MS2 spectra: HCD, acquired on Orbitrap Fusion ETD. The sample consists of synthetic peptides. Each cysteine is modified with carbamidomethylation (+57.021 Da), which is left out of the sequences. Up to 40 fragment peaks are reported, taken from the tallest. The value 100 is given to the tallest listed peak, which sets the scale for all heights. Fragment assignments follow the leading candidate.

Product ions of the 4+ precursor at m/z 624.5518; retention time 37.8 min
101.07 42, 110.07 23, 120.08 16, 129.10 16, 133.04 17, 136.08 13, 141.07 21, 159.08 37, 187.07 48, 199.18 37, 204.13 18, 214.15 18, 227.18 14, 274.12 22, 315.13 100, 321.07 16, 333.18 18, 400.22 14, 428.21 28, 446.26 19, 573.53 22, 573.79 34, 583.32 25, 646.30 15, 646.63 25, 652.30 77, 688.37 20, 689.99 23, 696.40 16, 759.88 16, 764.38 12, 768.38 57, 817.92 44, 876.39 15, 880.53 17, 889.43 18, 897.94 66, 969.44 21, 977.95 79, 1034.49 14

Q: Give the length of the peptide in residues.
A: It has 22 residues.

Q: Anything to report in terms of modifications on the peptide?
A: Nope.

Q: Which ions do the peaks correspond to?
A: 204.13 -> y2 +GK; 333.18 -> y3 +E; 446.26 -> y4 +L; 583.32 -> y5 +H; 696.40 -> y6 +L; 688.37 -> y13(2+); 768.38 -> y14(2+) +C; 817.92 -> y15(2+) +V; 897.94 -> y16(2+) +C; 977.95 -> y17(2+) +C; 652.30 -> y17(3+); 1034.49 -> y18(2+) +I; 689.99 -> y18(3+); 187.07 -> b2 +GE; 315.13 -> b3 +Q; 428.21 -> b4 +I; 129.10 -> y1-18; 759.88 -> y14-17(2+); 969.44 -> y17-17(2+); 159.08 -> a2; 400.22 -> a4; 199.18 -> int(II-28); 227.18 -> int(II); 274.12 -> int(IC); 321.07 -> int(CC); 101.07 -> immonium Q; 110.07 -> immonium H; 133.04 -> immonium C(cam)

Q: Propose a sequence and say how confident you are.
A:
#1 GEQIICCVCGDHSVALLHLEGK | very strong

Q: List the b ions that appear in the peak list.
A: b2, b3 and b4.

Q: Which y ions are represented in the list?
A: y2, y3, y4, y5, y6, y13, y14, y15, y16, y17 and y18.

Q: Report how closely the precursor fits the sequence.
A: Calculation gives m/z 624.5514, hence an error of +0.6 ppm.

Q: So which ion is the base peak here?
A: The annotation at m/z 315.13 is b3, which stands for the first 3 residues (GEQ), charge 1+.